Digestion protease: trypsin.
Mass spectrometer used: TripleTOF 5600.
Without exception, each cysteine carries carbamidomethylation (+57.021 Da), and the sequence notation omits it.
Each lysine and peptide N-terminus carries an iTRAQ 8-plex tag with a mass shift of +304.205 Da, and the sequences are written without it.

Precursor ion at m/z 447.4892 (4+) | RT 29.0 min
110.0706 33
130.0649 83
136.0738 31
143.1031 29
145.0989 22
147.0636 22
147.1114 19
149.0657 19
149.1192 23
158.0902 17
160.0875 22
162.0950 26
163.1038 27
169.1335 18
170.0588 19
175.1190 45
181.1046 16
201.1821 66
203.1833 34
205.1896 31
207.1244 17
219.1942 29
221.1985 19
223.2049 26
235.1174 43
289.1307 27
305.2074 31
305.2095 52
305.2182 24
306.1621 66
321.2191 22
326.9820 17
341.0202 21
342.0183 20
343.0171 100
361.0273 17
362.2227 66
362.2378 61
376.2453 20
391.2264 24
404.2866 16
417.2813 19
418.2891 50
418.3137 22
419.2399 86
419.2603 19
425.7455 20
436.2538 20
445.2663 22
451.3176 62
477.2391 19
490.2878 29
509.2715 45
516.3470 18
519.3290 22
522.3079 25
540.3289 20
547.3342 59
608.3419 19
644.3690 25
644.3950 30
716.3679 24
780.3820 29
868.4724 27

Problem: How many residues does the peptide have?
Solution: It contains 13 residues.

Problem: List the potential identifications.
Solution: LEPHSLSNDALMR
ID confidence: very high, 99%

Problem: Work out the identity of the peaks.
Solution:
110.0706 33 [H immonium]
130.0649 83 [none]
136.0738 31 [none]
143.1031 29 [none]
145.0989 22 [none]
147.0636 22 [none]
147.1114 19 [none]
149.0657 19 [none]
149.1192 23 [none]
158.0902 17 [y(1)-NH3]
160.0875 22 [none]
162.0950 26 [none]
163.1038 27 [none]
169.1335 18 [none]
170.0588 19 [none]
175.1190 45 [y(1)]
181.1046 16 [none]
201.1821 66 [none]
203.1833 34 [none]
205.1896 31 [none]
207.1244 17 [none]
219.1942 29 [none]
221.1985 19 [none]
223.2049 26 [none]
235.1174 43 [none]
289.1307 27 [y(2)-NH3]
305.2074 31 [none]
305.2095 52 [whole tag]
305.2182 24 [none]
306.1621 66 [y(2)]
321.2191 22 [none]
326.9820 17 [none]
341.0202 21 [none]
342.0183 20 [none]
343.0171 100 [none]
361.0273 17 [none]
362.2227 66 [none]
362.2378 61 [none]
376.2453 20 [none]
391.2264 24 [b(4)²⁺]
404.2866 16 [none]
417.2813 19 [none]
418.2891 50 [b(1)]
418.3137 22 [none]
419.2399 86 [y(3)]
419.2603 19 [none]
425.7455 20 [b(5)-H2O²⁺]
436.2538 20 [none]
445.2663 22 [none]
451.3176 62 [none]
477.2391 19 [none]
490.2878 29 [y(4)]
509.2715 45 [none]
516.3470 18 [none]
519.3290 22 [none]
522.3079 25 [none]
540.3289 20 [none]
547.3342 59 [b(2)]
608.3419 19 [none]
644.3690 25 [none]
644.3950 30 [b(3)]
716.3679 24 [none]
780.3820 29 [none]
868.4724 27 [b(5)]

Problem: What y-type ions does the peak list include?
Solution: y1, y2, y3 and y4.